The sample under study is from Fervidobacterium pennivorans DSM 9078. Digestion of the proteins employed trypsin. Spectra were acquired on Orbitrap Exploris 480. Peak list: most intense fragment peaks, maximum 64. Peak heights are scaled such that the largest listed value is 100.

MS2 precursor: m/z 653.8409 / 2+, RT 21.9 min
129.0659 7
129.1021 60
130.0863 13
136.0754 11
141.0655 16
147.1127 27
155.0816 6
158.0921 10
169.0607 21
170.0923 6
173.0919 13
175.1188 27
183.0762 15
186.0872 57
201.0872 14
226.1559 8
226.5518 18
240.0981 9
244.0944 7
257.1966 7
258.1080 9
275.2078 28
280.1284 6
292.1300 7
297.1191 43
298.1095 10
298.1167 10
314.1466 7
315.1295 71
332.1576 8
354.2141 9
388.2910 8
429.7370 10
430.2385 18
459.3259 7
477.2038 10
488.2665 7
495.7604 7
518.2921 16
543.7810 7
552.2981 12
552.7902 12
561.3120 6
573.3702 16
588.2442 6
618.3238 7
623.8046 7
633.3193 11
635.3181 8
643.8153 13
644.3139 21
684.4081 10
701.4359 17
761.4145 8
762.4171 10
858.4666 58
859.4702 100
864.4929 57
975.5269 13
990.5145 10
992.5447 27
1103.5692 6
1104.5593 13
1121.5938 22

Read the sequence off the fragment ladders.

Precursor m/z 653.8409 at 2+ works out to 1305.667 Da neutral mass.

The y ions, taken from the C-terminus, build up from water plus a proton (19.018):
y1 147.1127: +128.0949 = K
y2 275.2078: +128.0951 = K
y3 388.2910: +113.0832 = L/I
y4 459.3259: +71.0349 = A
y5 573.3702: +114.0443 = N
y6 701.4359: +128.0657 = Q
y7 864.4929: +163.0570 = Y
y8 992.5447: +128.0518 = Q
y9 1121.5938: +129.0491 = E
Going from the last y ion to the whole peptide (MH+): 185.08 = a gap that may be A + N, or G + Q (this step gives no order)

b ladder from the N-terminus, baseline proton = 1.007:
b2 186.0872: +185.0799 = a gap that may be A + N, or G + Q (this step gives no order)
b3 315.1295: +129.0423 = E

Combined: <185.0799>EQYQNALKK. These steps give only the mass of each gap. I and L are not distinguished.

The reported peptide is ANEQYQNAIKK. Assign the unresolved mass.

The gap of 185.0799 is AN, calculated 185.080.
Peptide mass: 1305.668 Da (calculated).

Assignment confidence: 0.99
Peak identities:
m/z 129.1021: y1-H2O
m/z 130.0863: y1-NH3
m/z 136.0754: immonium Y
m/z 147.1127: y1
m/z 158.0921: a2
m/z 169.0607: b2-NH3
m/z 186.0872: b2
m/z 240.0981: internal EQ-H2O
m/z 244.0944: internal NE
m/z 257.1966: y2-H2O
m/z 258.1080: internal EQ
m/z 275.2078: y2
m/z 292.1300: internal QY
m/z 297.1191: b3-H2O
m/z 314.1466: internal QNA
m/z 315.1295: b3
m/z 388.2910: y3
m/z 459.3259: y4
m/z 488.2665: y8-NH3++
m/z 552.2981: y9-H2O++
m/z 552.7902: y9-NH3++
m/z 573.3702: y5
m/z 588.2442: b5-H2O
m/z 618.3238: y10++
m/z 684.4081: y6-NH3
m/z 701.4359: y6
m/z 864.4929: y7
m/z 975.5269: y8-NH3
m/z 992.5447: y8
m/z 1104.5593: y9-NH3
m/z 1121.5938: y9